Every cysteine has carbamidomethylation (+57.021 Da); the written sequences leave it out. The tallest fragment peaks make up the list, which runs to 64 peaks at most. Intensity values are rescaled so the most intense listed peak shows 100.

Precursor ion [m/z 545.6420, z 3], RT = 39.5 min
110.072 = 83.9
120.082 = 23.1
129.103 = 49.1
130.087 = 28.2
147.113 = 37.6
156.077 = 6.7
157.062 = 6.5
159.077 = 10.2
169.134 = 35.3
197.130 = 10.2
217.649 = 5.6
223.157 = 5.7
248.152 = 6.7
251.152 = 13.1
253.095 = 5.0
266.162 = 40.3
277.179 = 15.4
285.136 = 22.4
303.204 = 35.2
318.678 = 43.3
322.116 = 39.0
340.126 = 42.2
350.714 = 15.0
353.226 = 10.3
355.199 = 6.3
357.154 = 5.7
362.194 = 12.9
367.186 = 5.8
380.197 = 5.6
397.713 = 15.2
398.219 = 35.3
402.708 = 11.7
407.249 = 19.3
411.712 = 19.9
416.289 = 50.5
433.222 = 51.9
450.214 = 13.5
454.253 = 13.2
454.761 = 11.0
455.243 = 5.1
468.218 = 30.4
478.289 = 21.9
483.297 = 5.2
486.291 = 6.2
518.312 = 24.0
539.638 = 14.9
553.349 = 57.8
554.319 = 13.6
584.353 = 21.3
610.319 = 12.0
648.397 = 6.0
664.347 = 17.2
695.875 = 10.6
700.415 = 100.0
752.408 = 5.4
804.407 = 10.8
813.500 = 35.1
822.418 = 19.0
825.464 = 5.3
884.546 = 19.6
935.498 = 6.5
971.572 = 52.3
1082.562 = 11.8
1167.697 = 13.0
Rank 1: SDHKPVSALFHIGVK
Probability: 99%
Other candidates: none found
PTMs: none | Precursor mass error: +6.2 ppm | Share of listed intensity explained: 81% | Backbone bonds with an ion: 11 of 14 | Protein: Inositol polyphosphate 5-phosphatase OCRL (OCRL, Q01968) | Observed mass: 1633.904 Da | Order taken from the database: S1-D2, P5-V6, G13-V14
Annotated peaks:
700.415	y6
110.072	imm. H
553.349	y5
971.572	y9
416.289	y4
129.103	y1-H2O
340.126	b3
266.162	int. HK
322.116	b3-H2O
147.113	y1
169.134	int. PV-CO
398.219	int. LFH
303.204	y3
813.500	y7
468.218	b4
130.087	y1-NH3
120.082	imm. F
285.136	int. FH
478.289	y13+++
584.353	y11++
411.712	b8++
884.546	y8
407.249	y7++
822.418	b8
664.347	b6
277.179	y5++
350.714	y6++
539.638	p-H2O+++
450.214	b4-H2O
251.152	int. HI
1167.697	y11
610.319	b11++
1082.562	b10
402.708	b8-H2O++
804.407	b8-H2O
159.077	int. SA
197.130	int. PV
935.498	b9
355.199	int. PVSA
486.291	y9++
648.397	y12++
367.186	b7-H2O++
223.157	int. HI-CO
455.243	int. FHIG
253.095	int. DH

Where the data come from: The sample comes from Homo sapiens. Fragmented using HCD.